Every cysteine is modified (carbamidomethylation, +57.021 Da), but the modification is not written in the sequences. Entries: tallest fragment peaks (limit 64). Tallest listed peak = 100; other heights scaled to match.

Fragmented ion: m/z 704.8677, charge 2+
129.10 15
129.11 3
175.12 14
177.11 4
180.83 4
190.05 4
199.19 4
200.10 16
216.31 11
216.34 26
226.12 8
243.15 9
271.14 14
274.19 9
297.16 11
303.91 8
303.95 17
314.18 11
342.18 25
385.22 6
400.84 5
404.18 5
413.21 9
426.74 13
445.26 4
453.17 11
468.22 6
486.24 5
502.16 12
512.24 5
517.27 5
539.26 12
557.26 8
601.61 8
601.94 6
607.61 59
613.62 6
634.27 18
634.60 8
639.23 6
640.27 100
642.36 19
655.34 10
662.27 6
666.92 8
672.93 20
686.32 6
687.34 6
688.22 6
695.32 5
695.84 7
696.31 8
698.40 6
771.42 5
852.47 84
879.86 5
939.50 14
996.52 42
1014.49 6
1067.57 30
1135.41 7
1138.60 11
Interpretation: GAAAAAGSPGPGVQAAR 99%
Molecular formula: C58H97N21O20; Monoisotopic mass: 1407.7219 Da; Mass error: -0.7 ppm; Intensity explained: 39%; From protein: Forkhead box protein D2 (Foxd2, O35392)
Fragment ions: 129.11: imm R, 175.12: y1, 200.10: b3, 243.15: a4, 271.14: b4, 314.18: a5, 342.18: b5, 385.22: a6, 413.21: b6, 426.74: y9++, 445.26: y4, 539.26: b8-H2O, 557.26: b8, 698.40: y7, 852.47: y9, 939.50: y10, 996.52: y11, 1067.57: y12, 1138.60: y13

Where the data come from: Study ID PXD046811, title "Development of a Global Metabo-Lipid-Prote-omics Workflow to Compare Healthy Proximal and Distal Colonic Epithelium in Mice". Source species: Mus musculus. Proximal and distal colonic epithelium of healthy wild-type mice were compared using a combined metabolomics, lipidomics and proteomics workflow. Each colon region was sampled from four mice in three biopsies each. The proteomics data are label-free. Sample conditions: genotype: wild type; health: healthy. Protein cleavage by trypsin. The mass spectrometer used was Q Exactive HF-X, with HCD as the fragmentation method.